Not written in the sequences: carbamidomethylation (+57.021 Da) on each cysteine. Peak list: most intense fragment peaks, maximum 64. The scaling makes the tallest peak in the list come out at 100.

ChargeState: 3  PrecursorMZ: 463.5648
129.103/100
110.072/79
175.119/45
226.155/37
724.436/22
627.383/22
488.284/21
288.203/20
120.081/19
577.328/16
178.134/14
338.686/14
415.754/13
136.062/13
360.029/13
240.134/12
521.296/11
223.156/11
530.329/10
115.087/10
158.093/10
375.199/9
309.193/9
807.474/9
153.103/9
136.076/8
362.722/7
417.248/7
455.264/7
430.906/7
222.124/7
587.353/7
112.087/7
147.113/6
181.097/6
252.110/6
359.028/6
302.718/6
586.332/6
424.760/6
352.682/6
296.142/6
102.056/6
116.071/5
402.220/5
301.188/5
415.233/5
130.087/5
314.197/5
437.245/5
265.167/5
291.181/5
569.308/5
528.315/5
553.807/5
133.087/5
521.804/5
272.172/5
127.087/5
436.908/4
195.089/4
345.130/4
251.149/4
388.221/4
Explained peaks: y1 at 175.119, y3 at 375.199, y4 at 488.284, y5 at 587.353, b2 at 195.089, b6²⁺ at 345.130, y1-NH3 at 158.093, y11-H3PO4²⁺ at 577.328, b6-H3PO4²⁺ at 296.142, b7-H3PO4²⁺ at 352.682, b8-H3PO4²⁺ at 402.220, precursor-H3PO4³⁺ at 430.906, imm E at 102.056, imm H at 110.072, imm R-NH3 at 112.087
What it could be:
- HGS(+79.97)RGNLVLAER [confident]
Calculated monoisotopic mass: 1387.6722 Da; Precursor mass error: +0.3 ppm; Bond coverage: 6 of 11; Protein match: DUF8035 domain-containing protein (NCU05527, Q7S6R3)

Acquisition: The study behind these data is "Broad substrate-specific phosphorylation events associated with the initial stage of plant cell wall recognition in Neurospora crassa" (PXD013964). Derived from Neurospora crassa. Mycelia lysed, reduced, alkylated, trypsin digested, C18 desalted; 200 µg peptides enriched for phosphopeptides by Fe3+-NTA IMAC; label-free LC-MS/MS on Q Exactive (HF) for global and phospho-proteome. Experimental condition: strain: FGSC 2489; genotype: wild type; medium: Vogel's salts, pre-grown on 2% sucrose; treatment: D-glucose; dose: 2 mM; time: 2 minute; extract: IMAC phosphopeptide enrichment. The digestion used trypsin.